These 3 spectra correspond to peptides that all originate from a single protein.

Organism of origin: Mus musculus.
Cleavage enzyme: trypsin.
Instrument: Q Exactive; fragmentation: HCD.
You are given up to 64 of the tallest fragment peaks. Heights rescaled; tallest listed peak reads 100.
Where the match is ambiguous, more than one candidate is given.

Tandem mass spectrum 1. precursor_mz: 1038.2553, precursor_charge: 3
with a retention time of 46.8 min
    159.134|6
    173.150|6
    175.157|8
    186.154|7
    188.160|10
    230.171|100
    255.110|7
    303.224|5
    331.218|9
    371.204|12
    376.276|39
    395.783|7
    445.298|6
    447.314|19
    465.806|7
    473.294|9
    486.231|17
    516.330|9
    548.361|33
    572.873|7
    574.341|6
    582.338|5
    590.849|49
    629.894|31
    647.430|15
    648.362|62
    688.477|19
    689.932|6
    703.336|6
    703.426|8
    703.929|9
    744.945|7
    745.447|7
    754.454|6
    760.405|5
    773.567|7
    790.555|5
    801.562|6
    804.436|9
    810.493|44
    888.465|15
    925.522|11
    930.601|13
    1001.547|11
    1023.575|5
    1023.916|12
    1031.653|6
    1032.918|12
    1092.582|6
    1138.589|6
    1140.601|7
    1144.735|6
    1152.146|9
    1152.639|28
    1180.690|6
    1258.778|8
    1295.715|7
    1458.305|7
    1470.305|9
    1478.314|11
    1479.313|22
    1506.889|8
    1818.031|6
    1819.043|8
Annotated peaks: 376.276: y1 +K(tmt), 447.314: y2 +A, 548.361: y3 +T, 647.430: y4 +V, 810.493: y5 +Y, 925.522: y6 +D, 1180.690: y8 +RV, 590.849: y8++, 1295.715: y9 +D, 648.362: y9++, 331.218: b1 +(tmt)-T, 688.477: b2 +K(tmt), 801.562: b3 +I, 930.601: b4 +E, 465.806: b4++, 1031.653: b5 +T, 516.330: b5++, 1144.735: b6 +L, 572.873: b6++, 1258.778: b7 +N, 629.894: b7++, 703.426: b8++ +F, 1506.889: b9 +T, 1818.031: b12 +PVD, 1152.146: b16++, 582.338: y8-NH3++, 744.945: b9-H2O++, 303.224: a1, 773.567: a3, 371.204: int DRV, 486.231: int VDDR, 230.171: tag ion, 703.929: b8++ isotope, 745.447: b9-H2O++ isotope, 1819.043: b12 isotope
Putative peptide: (tmt)-TK(tmt)IETLNFTPVDDRVDYVTAK(tmt) - 99%

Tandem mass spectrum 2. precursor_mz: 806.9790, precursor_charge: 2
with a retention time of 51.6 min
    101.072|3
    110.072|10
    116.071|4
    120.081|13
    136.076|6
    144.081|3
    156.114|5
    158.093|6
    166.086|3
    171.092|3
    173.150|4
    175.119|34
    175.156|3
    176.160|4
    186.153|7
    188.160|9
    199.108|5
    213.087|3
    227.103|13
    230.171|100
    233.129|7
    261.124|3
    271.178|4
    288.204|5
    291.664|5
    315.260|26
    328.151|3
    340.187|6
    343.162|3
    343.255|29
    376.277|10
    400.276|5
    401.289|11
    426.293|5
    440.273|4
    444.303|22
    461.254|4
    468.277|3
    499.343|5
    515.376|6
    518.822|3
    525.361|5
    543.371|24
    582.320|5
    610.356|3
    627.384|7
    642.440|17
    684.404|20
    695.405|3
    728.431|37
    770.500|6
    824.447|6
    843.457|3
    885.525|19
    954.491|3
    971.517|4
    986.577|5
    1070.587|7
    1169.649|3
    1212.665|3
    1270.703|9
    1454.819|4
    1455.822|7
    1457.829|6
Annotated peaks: 175.119: y1 +R, 288.204: y2 +L, 401.289: y3 +I, 627.384: y5 +PE, 728.431: y6 +T, 843.457: y7 +D, 971.517: y8 +Q, 1070.587: y9 +V, 1169.649: y10 +V, 1270.703: y11 +T, 343.255: b1 +(tmt)-I, 444.303: b2 +T, 543.371: b3 +V, 642.440: b4 +V, 770.500: b5 +Q, 885.525: b6 +D, 986.577: b7 +T, 1212.665: b9 +PE, 158.093: y1-NH3, 271.178: y2-NH3, 610.356: y5-NH3, 954.491: y8-NH3, 426.293: b2-H2O, 525.361: b3-H2O, 315.260: a1, 515.376: a3, 199.108: int TP, 227.103: int PE, 328.151: int TPE, 340.187: int PEI, 343.162: int VQD, 101.072: imm. Q, 230.171: tag ion
Putative peptide: (tmt)-ITVVQDTPEILR - 99%

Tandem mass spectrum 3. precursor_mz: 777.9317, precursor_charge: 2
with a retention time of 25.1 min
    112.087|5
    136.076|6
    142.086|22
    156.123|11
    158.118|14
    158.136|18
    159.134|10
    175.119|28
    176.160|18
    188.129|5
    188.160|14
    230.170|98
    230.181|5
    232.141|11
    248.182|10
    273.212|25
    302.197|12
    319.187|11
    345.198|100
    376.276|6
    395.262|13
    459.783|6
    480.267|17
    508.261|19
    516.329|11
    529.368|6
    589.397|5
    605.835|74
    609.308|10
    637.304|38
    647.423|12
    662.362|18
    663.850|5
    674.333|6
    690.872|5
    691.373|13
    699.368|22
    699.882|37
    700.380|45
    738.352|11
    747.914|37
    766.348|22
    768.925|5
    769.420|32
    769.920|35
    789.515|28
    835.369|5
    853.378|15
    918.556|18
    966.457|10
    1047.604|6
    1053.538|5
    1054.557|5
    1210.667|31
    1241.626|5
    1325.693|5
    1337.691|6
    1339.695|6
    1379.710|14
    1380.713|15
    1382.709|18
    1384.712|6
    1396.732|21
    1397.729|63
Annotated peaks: 175.119: y1 +R, 232.141: y2 +G, 589.397: y3 +K(tmt), 789.515: y5 +SI, 395.262: y5++, 918.556: y6 +E, 459.783: y6++, 1047.604: y7 +E, 1210.667: y8 +Y, 605.835: y8++, 345.198: b1 +(tmt)-D, 508.261: b2 +Y, 637.304: b3 +E, 766.348: b4 +E, 853.378: b5 +S, 966.457: b6 +I, 662.362: b7++ +K(tmt), 690.872: b8++ +G, 835.369: b5-H2O, 480.267: a2, 609.308: a3, 738.352: a4, 768.925: p-H2O++, 769.420: p-NH3++, 112.087: imm. R-NH3, 136.076: imm. Y, 230.170: tag ion, 769.920: p-NH3++ isotope
Putative peptide: (tmt)-DYEESIK(tmt)GR - 99%

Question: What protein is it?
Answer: Nebulin (Neb, A0A571BF58).